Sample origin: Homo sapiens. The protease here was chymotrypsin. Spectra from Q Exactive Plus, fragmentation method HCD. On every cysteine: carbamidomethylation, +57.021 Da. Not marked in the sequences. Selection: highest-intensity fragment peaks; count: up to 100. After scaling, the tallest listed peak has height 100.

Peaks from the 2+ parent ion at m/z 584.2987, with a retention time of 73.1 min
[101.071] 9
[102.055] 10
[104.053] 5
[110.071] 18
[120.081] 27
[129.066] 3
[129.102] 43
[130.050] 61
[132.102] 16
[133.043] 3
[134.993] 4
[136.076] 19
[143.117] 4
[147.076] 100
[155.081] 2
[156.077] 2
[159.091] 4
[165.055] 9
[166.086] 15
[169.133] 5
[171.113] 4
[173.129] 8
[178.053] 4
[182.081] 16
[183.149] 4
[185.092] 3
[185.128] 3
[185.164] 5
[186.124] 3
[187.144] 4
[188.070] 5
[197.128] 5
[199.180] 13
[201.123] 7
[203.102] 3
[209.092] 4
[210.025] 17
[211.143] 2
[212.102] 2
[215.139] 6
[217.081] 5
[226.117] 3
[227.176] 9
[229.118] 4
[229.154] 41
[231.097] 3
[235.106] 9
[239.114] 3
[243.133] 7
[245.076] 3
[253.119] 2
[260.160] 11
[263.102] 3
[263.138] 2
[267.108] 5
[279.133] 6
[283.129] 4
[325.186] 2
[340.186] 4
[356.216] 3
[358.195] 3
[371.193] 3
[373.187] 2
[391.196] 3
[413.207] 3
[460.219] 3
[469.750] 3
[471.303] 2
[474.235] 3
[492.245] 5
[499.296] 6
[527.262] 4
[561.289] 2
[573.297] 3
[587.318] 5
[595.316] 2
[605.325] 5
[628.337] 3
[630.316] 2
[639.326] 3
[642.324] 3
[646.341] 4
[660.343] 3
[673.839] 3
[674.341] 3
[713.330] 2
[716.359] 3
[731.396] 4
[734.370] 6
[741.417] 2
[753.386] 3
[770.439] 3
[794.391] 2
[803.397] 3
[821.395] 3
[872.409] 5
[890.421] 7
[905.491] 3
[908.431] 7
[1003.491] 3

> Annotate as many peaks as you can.
147.076: y1
130.050: y1-NH3
120.081: immonium F
260.160: y2
102.055: immonium E
235.106: a2
101.071: immonium Q
908.431: b8
890.421: b8-H2O
243.133: y2-NH3
734.370: b6
587.318: b5-H2O
492.245: b4
605.325: b5
821.395: b7
263.102: b2
391.196: b3
803.397: b7-H2O
716.359: b6-H2O
905.491: y8
474.235: b4-H2O
129.066: y1-H2O
373.187: b3-H2O

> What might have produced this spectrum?
1. DFKTLESSIQ: 0.99

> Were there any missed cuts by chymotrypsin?
Missed after F2 and L5; count 2.

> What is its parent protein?
Actin-related protein 2/3 complex subunit 1A (ARPC1A, Q92747), residues 356 to 365.

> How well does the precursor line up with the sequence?
With a calculated m/z of 584.2982, the error comes to +0.8 ppm.

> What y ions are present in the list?
y1, y2 and y8.